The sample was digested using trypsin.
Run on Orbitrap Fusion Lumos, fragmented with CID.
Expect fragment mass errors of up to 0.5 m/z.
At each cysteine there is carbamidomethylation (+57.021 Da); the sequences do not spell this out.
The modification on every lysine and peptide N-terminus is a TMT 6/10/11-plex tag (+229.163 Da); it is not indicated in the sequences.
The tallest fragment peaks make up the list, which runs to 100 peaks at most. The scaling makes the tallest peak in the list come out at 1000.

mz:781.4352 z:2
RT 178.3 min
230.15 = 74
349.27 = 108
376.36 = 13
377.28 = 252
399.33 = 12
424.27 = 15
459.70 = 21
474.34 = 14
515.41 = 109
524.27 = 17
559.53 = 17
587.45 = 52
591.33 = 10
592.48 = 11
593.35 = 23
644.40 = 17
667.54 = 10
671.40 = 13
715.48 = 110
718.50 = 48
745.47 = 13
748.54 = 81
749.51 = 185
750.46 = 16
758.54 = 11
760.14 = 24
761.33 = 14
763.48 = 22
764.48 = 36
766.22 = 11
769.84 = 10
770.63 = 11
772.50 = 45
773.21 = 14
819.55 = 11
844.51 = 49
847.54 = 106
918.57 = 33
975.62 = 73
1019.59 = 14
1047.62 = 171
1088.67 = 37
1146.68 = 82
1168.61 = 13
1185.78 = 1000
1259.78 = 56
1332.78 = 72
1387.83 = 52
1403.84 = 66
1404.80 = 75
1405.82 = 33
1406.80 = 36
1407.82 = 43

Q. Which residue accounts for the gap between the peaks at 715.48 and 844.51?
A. That is a gap of 129.03, so it matches glutamate (E) (residue mass 129.04).

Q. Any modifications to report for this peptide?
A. No.

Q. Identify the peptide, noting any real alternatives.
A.
- FPLMEAEVLQR 0.99

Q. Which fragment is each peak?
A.
349.27 a1
377.28 b1
474.34 b2
515.41 y4
587.45 b3
593.35 y10++
715.48 y6
718.50 b4
772.50 precursor-H2O++
844.51 y7
847.54 b5
918.57 b6
975.62 y8
1047.62 b7
1088.67 y9
1146.68 b8
1185.78 y10
1259.78 b9
1387.83 b10